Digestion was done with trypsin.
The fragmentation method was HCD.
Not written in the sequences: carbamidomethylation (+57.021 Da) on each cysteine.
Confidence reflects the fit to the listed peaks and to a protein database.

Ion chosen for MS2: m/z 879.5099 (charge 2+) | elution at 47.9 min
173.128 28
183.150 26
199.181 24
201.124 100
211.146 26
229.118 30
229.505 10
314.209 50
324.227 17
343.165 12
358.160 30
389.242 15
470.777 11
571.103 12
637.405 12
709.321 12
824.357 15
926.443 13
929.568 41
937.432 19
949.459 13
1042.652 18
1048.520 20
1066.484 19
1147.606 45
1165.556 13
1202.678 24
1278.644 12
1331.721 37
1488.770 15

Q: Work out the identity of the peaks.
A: y3 +LEK (389.24), y8 (929.57), y9 +I (1042.65), y10 +C (1202.68), y11 +E (1331.72), b2 +SL (201.12), b3 +L (314.21), a2 (173.13)

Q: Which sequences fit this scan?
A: {"SLLIECISNIILLEK": 0.99}

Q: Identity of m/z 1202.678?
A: m/z 1202.678 is y10: the last 10 residues (CISNIILLEK), charge 1+.

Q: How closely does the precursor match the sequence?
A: The deviation from the calculated m/z of 879.5077 is +2.5 ppm.